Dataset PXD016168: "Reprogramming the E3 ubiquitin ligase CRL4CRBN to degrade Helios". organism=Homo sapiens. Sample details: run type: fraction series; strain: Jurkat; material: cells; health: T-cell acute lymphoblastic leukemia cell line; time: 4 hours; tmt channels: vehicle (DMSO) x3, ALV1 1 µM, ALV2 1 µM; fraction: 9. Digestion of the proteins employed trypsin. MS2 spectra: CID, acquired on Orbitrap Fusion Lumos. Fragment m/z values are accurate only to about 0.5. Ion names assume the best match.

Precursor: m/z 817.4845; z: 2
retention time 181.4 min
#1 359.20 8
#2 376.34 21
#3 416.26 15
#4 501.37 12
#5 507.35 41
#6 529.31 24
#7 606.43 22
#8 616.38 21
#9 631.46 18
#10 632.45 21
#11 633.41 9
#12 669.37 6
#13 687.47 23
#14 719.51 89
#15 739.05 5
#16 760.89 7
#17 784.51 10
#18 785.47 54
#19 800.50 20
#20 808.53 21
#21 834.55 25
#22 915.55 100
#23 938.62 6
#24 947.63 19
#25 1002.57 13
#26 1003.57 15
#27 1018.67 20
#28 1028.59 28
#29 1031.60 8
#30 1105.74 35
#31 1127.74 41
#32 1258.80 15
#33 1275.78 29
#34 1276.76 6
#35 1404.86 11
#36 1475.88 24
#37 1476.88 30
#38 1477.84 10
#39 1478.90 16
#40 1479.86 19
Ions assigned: y(1) at 376.34, y(2) at 507.35, y(3) at 606.43, y(4) at 719.51, y(5) at 834.55, y(6) at 947.63, y(7) at 1018.67, y(8) at 1105.74, y(10) at 1275.78, b(1) at 359.20, b(2) at 416.26, b(3) at 529.31, b(4) at 616.38, b(5) at 687.47, b(6) at 800.50, b(7) at 915.55, b(8) at 1028.59, b(9) at 1127.74, b(5)-H2O at 669.37, a(3) at 501.37, b(10) or y(10)-NH3 at 1258.80, precursor-H2O++ at 808.53, y(10) iso1 at 1276.76
Top candidate: [TMT6plex]-EGLSALDLVMK[TMT6plex]
Match confidence: very strong
Modifications: a TMT 6/10/11-plex tag on the N-terminus and a TMT 6/10/11-plex tag on K11; Elemental formula: C67[13C]8H130N14[15N]2O21S; Theoretical neutral mass: 1632.9526 Da; Matched intensity: 70%; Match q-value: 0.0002; Organism: Homo sapiens; Observed mass: 1632.954 Da; Order taken from the database: none